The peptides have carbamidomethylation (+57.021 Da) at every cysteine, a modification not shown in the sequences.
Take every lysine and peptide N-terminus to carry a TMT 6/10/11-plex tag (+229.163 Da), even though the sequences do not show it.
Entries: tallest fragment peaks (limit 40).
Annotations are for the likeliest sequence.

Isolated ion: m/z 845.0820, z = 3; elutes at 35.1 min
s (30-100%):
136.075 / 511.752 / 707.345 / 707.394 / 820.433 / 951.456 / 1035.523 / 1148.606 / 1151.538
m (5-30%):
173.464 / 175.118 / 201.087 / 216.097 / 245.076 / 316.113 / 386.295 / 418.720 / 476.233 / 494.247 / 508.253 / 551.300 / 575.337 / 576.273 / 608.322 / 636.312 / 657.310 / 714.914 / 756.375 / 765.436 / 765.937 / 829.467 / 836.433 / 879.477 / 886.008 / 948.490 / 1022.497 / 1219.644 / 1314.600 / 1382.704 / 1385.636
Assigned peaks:
1151.538: b9
1035.523: y9
136.075: immonium Y
951.456: b7
707.394: b5
820.433: y7
1148.606: y10
707.345: y6
948.490: y8
1022.497: b8
836.433: b6
608.322: b4
1219.644: y11
636.312: y5
1385.636: b11
245.076: internal ED
508.253: y4
1314.600: b10
316.113: internal EDA
201.087: internal AE
175.118: y1
216.097: internal SQ
551.300: b3
1382.704: y12
756.375: y13^2+
Suggested sequence: ASYGVEDAEYAISQLAQTTMR
Confidence in the match: almost certain, 99%
Mods: only the fixed ones
Calculated monoisotopic mass: 2532.2369 Da
Precursor error: -5.0 ppm
Share of listed intensity explained: 76%
Backbone bonds with an ion: 16 of 20
Neutral mass: 2532.224 Da

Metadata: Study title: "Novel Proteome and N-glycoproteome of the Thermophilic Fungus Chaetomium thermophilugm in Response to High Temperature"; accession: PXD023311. Sample origin: Thermochaetoides thermophila. Recorded for this sample: strain: CGMCC 3.17990; material: mycelium; medium: CCM medium; time: 3 days growth; temperature: 30, 50 and 55 °C mixed in one TMT set; fraction: 5. The enzyme used for digestion was trypsin. Instrument: Q Exactive Plus (fragmentation by HCD).